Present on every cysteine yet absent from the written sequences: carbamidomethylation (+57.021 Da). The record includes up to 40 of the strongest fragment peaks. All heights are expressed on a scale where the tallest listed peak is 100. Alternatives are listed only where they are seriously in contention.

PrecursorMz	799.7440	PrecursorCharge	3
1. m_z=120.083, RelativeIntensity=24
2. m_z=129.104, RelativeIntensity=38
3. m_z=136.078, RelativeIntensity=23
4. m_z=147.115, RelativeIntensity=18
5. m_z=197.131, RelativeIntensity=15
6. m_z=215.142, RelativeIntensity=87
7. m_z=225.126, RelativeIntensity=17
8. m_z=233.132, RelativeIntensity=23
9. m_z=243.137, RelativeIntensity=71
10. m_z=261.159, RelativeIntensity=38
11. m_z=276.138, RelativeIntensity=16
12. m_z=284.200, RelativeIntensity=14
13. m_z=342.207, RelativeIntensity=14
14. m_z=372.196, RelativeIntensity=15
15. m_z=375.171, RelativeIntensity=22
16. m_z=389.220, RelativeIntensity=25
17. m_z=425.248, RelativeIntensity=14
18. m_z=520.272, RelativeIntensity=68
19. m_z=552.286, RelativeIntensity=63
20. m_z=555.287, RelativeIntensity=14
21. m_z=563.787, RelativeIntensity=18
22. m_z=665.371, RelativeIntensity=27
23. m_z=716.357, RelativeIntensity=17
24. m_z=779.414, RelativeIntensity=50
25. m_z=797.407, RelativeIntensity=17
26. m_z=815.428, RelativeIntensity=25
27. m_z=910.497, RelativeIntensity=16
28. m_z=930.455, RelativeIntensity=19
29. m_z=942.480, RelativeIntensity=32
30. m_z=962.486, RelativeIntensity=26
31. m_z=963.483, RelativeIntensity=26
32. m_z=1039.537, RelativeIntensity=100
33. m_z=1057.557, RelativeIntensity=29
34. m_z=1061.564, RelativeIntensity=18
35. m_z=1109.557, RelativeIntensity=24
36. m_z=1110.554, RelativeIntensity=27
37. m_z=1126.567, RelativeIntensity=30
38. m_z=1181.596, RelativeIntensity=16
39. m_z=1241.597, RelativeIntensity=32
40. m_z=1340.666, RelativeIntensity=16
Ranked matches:
* ELVTEKDLEVDSPYNLYQNK, secure, 99%
Elemental formula: C106H165N25O38 | Mass error: +14.8 ppm | Matched intensity: 76% | Source protein: Endolytic murein transglycosylase (mltG, A0A7Z8CXL3) | Taxon: Carnobacterium divergens
Fragment annotation: 1039.537 = y8; 215.142 = a2; 243.137 = b2; 520.272 = y8²⁺; 552.286 = y4; 779.414 = y6; 129.104 = y1-H2O; 261.159 = y2; 942.480 = y7; 1241.597 = y10; 1126.567 = y9; 1057.557 = b9; 665.371 = y5; 815.428 = b7; 389.220 = y3; 136.078 = imm(Y); 375.171 = int PYN; 147.115 = y1; 563.787 = y9²⁺; 225.126 = b2-H2O; 797.407 = b7-H2O; 910.497 = b8-H2O; 1340.666 = y11; 372.196 = y3-NH3; 425.248 = b4-H2O; 342.207 = b3

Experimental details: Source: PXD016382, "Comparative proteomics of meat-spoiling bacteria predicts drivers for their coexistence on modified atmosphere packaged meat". Experimental condition: material: bacterial cells; medium: meat simulation medium; time: exponential growth phase. Enzyme: trypsin. Measured on Q Exactive HF-X (HCD).